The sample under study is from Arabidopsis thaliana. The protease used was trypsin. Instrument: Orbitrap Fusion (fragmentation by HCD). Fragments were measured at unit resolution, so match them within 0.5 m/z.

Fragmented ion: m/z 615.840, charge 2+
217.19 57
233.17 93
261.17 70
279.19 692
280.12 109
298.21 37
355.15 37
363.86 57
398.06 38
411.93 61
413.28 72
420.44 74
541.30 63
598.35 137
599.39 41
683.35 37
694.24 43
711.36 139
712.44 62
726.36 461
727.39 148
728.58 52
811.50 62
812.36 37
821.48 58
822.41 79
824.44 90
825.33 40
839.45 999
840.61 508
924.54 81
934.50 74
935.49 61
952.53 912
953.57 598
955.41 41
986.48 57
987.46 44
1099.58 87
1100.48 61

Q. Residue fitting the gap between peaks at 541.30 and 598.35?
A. The distance between the peaks is 57.05, which fits the residue mass of glycine (G), 57.02.

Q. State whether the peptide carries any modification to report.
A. No, nothing to report.

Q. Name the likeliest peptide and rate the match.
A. KPAEDGQLIFL
How sure: 99%

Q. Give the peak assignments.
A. 261.17 = y2-H2O | 279.19 = y2 | 541.30 = b5 | 598.35 = b6 | 599.39 = b6 13C | 726.36 = b7 | 727.39 = b7 13C | 811.50 = a8 | 821.48 = b8-H2O | 822.41 = b8-NH3 | 839.45 = b8 | 840.61 = b8 13C | 924.54 = a9 | 952.53 = b9 | 953.57 = b9 13C | 1099.58 = b10 | 1100.48 = b10 13C

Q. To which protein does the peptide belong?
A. Glyoxylate/succinic semialdehyde reductase 2, chloroplastic (GLYR2, F4I907), residues 191 to 201 (not unique: other genes encoding it, 2).

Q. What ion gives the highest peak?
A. m/z 839.45 corresponds to b8, i.e. the first 8 residues (KPAEDGQL), charge 1+.